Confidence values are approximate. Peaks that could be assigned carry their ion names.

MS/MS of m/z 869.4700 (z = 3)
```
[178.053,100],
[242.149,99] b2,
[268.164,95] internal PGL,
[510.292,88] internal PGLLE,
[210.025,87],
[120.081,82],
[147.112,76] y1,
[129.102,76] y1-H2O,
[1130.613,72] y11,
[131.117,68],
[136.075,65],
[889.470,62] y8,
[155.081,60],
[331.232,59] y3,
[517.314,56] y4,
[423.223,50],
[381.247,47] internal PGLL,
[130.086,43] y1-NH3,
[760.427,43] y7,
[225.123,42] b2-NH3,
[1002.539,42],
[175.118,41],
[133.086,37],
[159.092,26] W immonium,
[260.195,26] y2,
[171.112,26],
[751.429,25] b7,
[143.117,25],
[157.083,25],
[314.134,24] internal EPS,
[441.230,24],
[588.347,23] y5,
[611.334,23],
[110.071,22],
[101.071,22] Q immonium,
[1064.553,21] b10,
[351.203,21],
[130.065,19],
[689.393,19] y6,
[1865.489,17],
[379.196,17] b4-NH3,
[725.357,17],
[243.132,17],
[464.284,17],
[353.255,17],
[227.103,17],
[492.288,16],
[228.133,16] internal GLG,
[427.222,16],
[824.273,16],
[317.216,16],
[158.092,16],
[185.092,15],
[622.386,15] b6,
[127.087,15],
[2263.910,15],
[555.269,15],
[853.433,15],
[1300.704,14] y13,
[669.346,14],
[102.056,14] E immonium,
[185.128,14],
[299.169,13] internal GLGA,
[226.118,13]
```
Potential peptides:
#1 LQPGLLEPSELQ(deam)GLGALEATAWALK [leaning]
#2 LQPGLLEPSELQGLGALEATAWALK picked at isotope +1 [doubtful]
Protein: [F-actin]-monooxygenase MICAL1 (MICAL1, Q8TDZ2) | Position in protein: 550-574 | Organism: Homo sapiens | Observed mass: 2605.388 Da

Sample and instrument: Derived from Homo sapiens. Sample details: material: peripheral blood mononuclear cells; treatment: inflammatory stimulation; extract: cytoplasmic protein fraction; method: Q Exactive, shotgun LC-MS/MS. The proteins underwent trypsin digestion. The spectra were recorded with HCD fragmentation.